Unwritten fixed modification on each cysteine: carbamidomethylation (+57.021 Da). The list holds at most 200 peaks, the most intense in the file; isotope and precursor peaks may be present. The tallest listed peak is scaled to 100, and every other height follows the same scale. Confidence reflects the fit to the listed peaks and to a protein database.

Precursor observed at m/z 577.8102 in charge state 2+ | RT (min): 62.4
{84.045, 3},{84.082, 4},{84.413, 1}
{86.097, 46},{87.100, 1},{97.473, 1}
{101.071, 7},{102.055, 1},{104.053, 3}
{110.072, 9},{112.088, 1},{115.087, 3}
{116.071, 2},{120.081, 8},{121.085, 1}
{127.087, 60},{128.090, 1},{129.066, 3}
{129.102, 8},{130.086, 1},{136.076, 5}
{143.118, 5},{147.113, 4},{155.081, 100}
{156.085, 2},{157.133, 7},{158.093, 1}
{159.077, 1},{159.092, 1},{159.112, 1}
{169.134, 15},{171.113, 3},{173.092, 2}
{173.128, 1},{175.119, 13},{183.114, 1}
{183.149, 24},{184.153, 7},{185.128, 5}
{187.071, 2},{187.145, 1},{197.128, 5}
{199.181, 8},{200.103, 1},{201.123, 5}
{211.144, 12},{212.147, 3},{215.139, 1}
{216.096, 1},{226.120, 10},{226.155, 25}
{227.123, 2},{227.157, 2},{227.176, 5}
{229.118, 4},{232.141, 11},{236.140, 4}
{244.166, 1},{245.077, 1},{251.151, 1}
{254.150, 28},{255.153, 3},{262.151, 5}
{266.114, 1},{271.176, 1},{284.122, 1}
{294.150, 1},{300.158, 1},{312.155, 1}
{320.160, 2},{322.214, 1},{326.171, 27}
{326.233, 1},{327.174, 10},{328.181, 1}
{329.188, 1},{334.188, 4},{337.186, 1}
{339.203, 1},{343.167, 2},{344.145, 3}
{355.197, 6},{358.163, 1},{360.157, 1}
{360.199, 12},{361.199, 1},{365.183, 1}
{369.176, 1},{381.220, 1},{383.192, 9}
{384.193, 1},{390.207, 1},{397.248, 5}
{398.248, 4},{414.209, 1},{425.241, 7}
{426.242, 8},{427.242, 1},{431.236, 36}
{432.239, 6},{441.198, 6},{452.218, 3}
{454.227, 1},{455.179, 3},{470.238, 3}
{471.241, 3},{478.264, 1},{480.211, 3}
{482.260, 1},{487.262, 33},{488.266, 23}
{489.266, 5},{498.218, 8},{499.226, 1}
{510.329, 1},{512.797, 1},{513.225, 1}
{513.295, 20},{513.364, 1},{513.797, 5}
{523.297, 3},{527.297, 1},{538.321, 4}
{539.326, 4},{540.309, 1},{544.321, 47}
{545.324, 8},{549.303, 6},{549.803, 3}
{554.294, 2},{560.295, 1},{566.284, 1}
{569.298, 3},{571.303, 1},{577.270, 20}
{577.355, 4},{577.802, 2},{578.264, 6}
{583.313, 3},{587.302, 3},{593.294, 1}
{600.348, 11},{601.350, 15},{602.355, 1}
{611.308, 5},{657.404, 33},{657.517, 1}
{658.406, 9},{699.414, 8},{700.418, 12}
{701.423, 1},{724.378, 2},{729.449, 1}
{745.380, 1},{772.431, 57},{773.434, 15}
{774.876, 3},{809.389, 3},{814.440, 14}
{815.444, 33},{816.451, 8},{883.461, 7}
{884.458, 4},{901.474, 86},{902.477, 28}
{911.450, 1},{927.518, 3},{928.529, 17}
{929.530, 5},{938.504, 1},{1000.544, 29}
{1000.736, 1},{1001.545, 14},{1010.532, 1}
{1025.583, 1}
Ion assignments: y1 175.119; y2 232.141; y3 360.199; y4 431.236; y5 544.321; y6 657.404; y7 772.431; y8 901.474; y9 1000.544; y10^2 549.303; b2 155.081; b3 254.150; b4 383.192; b5 498.218; b6 611.308; y1-NH3 158.093; y4-NH3 414.209; y5-NH3 527.297; y8-H2O 883.461; b3-H2O 236.140; b4-H2O 365.183; b5-H2O 480.211; b6-H2O 593.294; a2 127.087; a3 226.155; a4 355.197; parent-NH3^2 569.298; LA-CO internal 157.133; PV-CO internal 169.134; LA internal 185.128; PV internal 197.128; IL-CO internal 199.181; AQ internal 200.103; VE-CO internal 201.123; IL internal 227.176; VE internal 229.118; ED internal 245.077; PVE internal 326.171; VED internal 344.145; EDI internal 358.163; PVED internal 441.198; Imm-E-H2O 84.045; Imm-L/I 86.097; Imm-Q 101.071; Imm-E 102.055; Imm-R-NH3 112.088; Imm-L/I M+1 87.100; a2 M+1 128.090; b2 M+1 156.085; a3 M+1 227.157; b3 M+1 255.153; PVE internal M+1 327.174; y3 M+1 361.199; b4 M+1 384.193; y4 M+1 432.239; y5 M+1 545.324; y10^2 M+1 549.803; y6 M+1 658.406; y7 M+1 773.434; y8-H2O M+1 884.458; y8 M+1 902.477; y9 M+1 1001.545
Matches:
1. GPVEDILAQGR (almost certain)
Elemental formula: C49H83N15O17; Mass error: -2.8 ppm; Matched intensity: 64%; Bond coverage: 10 of 10; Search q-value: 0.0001; Source protein: Guanylate kinase (gmk, A0ABX6EJW6); Residues: 92-102

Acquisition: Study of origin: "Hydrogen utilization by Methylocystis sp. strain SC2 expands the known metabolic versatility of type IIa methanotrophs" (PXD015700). Organism of origin: Methylocystis hydrogenophila. Experimental condition: strain: SC2; material: cells. The digestion used trypsin. The data come from Q Exactive.